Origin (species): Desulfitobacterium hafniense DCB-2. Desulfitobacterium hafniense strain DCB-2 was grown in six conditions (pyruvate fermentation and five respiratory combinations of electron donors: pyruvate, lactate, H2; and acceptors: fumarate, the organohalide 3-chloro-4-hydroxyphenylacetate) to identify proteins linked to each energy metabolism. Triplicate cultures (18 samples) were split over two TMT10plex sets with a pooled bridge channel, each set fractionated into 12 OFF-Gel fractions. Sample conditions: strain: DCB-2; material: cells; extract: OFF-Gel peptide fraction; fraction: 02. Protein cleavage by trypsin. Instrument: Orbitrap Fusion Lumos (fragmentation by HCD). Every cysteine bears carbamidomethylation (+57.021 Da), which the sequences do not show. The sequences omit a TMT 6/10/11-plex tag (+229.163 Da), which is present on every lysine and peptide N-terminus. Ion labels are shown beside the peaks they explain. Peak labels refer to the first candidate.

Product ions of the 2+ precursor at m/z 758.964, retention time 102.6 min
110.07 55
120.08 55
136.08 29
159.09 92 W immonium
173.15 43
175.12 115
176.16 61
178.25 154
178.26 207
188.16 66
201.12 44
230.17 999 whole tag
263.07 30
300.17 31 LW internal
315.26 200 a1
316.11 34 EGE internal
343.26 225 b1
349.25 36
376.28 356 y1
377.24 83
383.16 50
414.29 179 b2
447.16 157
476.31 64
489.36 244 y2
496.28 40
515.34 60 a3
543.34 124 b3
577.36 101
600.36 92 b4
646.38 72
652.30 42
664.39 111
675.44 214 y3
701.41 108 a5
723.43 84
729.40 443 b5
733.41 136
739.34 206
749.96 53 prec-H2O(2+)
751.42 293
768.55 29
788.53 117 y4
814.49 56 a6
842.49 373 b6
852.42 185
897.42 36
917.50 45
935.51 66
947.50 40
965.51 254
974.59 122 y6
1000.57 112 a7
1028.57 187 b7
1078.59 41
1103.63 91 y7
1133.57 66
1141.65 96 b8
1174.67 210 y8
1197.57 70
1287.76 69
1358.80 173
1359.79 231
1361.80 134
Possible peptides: {"IAEGELWLK": "almost certain, 99%"}
Chemical formula: C66[13C]8H119N13[15N]2O18
Explained intensity: 56%
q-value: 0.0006
Protein: Tetratricopeptide repeat protein (Dhaf_3013, B8FYW3)
Position in protein: 79-87
Organism: Desulfitobacterium hafniense
Termini: one end was not made by the enzyme
Residues whose order the peaks leave open: none